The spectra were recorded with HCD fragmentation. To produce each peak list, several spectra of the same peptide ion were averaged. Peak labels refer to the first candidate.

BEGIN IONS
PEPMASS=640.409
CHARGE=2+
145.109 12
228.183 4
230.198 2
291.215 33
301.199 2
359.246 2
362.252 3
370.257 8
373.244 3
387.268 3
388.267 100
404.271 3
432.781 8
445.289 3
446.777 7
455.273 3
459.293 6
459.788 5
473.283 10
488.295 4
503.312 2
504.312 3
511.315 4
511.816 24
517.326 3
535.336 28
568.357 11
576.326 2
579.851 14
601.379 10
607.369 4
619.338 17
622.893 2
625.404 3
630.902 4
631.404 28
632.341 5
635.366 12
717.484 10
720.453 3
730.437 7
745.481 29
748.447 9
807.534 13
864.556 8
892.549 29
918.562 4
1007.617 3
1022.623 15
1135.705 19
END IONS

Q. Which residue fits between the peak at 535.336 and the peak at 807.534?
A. Gap 272.198: lysine (K) with an iTRAQ 4-plex tag, residue mass 272.197.

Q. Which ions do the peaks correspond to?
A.
388.267  y2
291.215  y1
892.549  b5
745.481  b4
631.404  parent-H2O++
535.336  y3
511.816  y6++
1022.623  y6
807.534  y4
635.366  internal SQK(+144.10)F
145.109  whole tag
473.283  b3
717.484  a4
370.257  y2-H2O
864.556  a5
446.777  b5++
459.788  y5-NH3++
918.562  y5-NH3
488.295  internal SQK(+144.10)
517.326  y3-H2O
445.289  a3
373.244  b4++
404.271  y4++
455.273  b3-H2O
230.198  a1

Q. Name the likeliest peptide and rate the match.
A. (+144.10)-LSQK(+144.10)FPK(+144.10)
Posterior probability: 98%

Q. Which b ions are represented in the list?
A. b3, b4 and b5.